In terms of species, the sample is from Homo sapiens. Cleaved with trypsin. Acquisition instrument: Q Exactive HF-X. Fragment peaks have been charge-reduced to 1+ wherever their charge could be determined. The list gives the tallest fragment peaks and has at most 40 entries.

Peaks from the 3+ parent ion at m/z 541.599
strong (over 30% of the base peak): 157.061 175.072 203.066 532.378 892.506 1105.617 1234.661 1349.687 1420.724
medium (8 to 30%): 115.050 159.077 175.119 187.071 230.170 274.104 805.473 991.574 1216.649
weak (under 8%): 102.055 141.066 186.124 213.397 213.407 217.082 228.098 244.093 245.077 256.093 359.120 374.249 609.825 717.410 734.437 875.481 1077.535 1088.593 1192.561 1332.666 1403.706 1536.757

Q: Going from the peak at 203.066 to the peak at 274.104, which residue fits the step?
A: That is a gap of 71.038, so it matches alanine (A) (residue mass 71.037).

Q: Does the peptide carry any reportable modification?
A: Yes: a TMT 6/10/11-plex tag on K12.

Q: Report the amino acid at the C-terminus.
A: Arginine, R.

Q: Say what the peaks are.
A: 102.055 is imm. E; 141.066 is internal-SA-H2O; 159.077 is internal-SA; 175.072 is a2; 175.119 is y1; 187.071 is internal-DA; 203.066 is b2; 217.082 is internal-DE-CO; 230.170 is cleaved tag; 244.093 is internal-EN; 245.077 is internal-DE; 256.093 is b3-H2O; 274.104 is b3; 359.120 is internal-DEN; 532.378 is y2; 717.410 is y4-NH3; 734.437 is y4; 805.473 is y5; 875.481 is y6-NH3; 892.506 is y6; 991.574 is y7; 1088.593 is y8-NH3; 1105.617 is y8; 1216.649 is y9-H2O; 1234.661 is y9; 1332.666 is y10-NH3; 1349.687 is y10; 1403.706 is y11-NH3; 1420.724 is y11

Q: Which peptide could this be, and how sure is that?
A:
#1 SDADENVSASDK[+229.1629]R - confident, 99%

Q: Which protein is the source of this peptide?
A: DNA repair protein RAD50 (RAD50, Q92878), residues 1167 to 1179.